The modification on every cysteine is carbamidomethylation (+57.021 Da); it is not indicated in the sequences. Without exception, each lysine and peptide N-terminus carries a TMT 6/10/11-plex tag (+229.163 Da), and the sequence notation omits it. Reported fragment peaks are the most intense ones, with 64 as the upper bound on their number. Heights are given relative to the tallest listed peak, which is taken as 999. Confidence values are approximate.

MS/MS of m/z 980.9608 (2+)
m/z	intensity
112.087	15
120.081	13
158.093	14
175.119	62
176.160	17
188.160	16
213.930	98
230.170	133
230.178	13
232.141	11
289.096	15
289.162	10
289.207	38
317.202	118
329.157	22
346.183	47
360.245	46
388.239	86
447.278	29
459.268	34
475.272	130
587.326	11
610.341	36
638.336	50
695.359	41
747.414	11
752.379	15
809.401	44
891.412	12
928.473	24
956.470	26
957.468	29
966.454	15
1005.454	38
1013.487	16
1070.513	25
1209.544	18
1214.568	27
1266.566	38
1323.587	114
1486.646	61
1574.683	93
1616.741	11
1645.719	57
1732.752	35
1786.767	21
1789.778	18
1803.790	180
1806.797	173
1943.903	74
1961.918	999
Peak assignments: 175.119 = y1 +R; 232.141 = y2 +G; 289.162 = y3 +G; 346.183 = y4 +G; 459.268 = y5 +L; 587.326 = y6 +Q; 891.412 = y9 +GSC; 1005.454 = y11 +GG; 1209.544 = y13 +GF; 1266.566 = y14 +G; 1323.587 = y15 +G; 1486.646 = y16 +Y; 317.202 = b1 +S; 388.239 = b2 +A; 475.272 = b3 +S; 638.336 = b4 +Y; 695.359 = b5 +G; 752.379 = b6 +G; 809.401 = b7 +G; 956.470 = b8 +F; 1013.487 = b9 +G; 1070.513 = b10 +G; 1214.568 = b12 +GS; 158.093 = y1-NH3; 329.157 = y4-NH3; 289.207 = a1; 360.245 = a2; 447.278 = a3; 610.341 = a4; 928.473 = a8; 112.087 = imm R-NH3; 120.081 = imm F; 230.170 = intact tag; 957.468 = b8 M+1
Putative IDs:
#1 SASYGGGFGGGSCQLGGGR	0.99
Mods: only the fixed ones
Molecular formula: C78[13C]4H126N25[15N]O28S
Theoretical neutral mass: 1959.9060 Da
Error: +0.5 ppm
Explained intensity: 44%
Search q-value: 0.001
Protein match: Keratin, type I cytoskeletal 13 (KRT13, P13646)
Protein's organism: Homo sapiens
Neutral mass: 1959.907 Da
Peptide ends: one end was not made by the enzyme
Stretches of unproven order: G11-S12

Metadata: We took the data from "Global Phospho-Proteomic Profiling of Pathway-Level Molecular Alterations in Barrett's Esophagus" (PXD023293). Sample organism: Homo sapiens. Sample conditions: material: esophageal biopsy; multiplexed: Barrett's esophagus, paired adjacent normal and non-Barrett's control biopsies. Cleavage enzyme: trypsin. The data come from Q Exactive HF-X. Multiply charged fragments may be listed at their singly charged m/z, since the data were charge-deconvoluted.